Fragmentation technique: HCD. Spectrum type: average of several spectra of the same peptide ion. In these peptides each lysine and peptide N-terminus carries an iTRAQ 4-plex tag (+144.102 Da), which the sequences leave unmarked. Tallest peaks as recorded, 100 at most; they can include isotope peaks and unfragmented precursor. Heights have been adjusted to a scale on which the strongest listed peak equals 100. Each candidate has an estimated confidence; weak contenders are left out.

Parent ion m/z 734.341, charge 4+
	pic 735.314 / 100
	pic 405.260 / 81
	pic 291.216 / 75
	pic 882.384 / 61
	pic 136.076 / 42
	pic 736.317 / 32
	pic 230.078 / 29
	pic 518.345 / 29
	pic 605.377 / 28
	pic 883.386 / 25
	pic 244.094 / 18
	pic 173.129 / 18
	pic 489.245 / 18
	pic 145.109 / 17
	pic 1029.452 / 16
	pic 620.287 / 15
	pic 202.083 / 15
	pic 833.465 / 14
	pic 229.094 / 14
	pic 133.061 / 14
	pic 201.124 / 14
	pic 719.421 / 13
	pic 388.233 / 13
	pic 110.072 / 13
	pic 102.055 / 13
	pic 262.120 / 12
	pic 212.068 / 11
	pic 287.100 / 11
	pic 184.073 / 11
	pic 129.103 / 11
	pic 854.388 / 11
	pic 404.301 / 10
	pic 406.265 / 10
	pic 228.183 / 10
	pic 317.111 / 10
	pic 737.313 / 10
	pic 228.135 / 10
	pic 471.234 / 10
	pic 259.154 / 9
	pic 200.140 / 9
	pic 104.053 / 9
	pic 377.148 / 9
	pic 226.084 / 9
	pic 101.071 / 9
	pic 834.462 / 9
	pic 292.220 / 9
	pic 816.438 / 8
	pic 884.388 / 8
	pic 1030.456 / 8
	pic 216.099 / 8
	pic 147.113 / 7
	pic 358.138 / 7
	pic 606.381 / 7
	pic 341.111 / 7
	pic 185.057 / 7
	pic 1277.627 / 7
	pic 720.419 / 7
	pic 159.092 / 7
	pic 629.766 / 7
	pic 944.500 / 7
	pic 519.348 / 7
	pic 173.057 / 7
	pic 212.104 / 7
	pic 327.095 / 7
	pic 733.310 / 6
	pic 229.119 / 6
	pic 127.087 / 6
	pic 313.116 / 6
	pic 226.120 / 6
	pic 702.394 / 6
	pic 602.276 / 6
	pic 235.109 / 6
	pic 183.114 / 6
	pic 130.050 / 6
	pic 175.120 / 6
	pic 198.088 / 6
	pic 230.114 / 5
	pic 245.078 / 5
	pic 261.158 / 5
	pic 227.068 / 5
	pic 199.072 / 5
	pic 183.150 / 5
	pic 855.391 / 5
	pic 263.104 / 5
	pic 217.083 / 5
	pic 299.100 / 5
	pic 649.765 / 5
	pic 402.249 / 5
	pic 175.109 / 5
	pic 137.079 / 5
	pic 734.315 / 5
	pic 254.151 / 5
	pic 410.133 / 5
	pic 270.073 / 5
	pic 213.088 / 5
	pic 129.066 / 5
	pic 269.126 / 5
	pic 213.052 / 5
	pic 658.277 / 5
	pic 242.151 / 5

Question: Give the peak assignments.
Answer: 291.216 y1 +K; 405.260 y2 +N; 518.345 y3 +I; 605.377 y4 +S; 719.421 y5 +N; 833.465 y6 +N; 1277.627 y10; 259.154 b1 +N; 489.245 b3 +ET; 620.287 b4 +M; 882.384 b6 +DF; 1029.452 b7 +F; 388.233 y2-NH3; 702.394 y5-NH3; 816.438 y6-NH3; 944.500 y7-NH3; 471.234 b3-H2O; 602.276 b4-H2O; 854.388 a6; 129.066 int(GA); 173.057 int(DG); 173.129 int(SI-CO); 183.114 int(SI-H2O); 184.073 int(SN-H2O); 200.140 int(IN-CO); 201.124 int(SI); 202.083 int(SN); 212.104 int(AAS-H2O); 216.099 int(DQ-CO); 228.135 int(IN); 229.094 int(NN); 230.078 int(ND); 230.114 int(AAS); 235.109 int(DF-CO); 244.094 int(DQ); 262.120 int(FN); 263.104 int(DF); 287.100 int(NDG); 299.100 int(SND-H2O); 317.111 int(SND); 358.138 int(NDQ); 377.148 int(FND); 101.071 immonium Q; 102.055 immonium E; 104.053 immonium M; 145.109 tag ion; 292.220 y1 isotope; 406.265 y2 isotope; 519.348 y3 isotope; 606.381 y4 isotope; 720.419 y5 isotope; 834.462 y6 isotope; 855.391 a6 isotope; 883.386 b6 isotope; 884.388 b6 2nd isotope; 1030.456 b7 isotope

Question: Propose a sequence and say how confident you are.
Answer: NETMDFFNDGAASISNDQNNSINK
Probability: 99%

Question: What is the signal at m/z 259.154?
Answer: The peak at m/z 259.154 is b1: the first residue (N), charge 1+.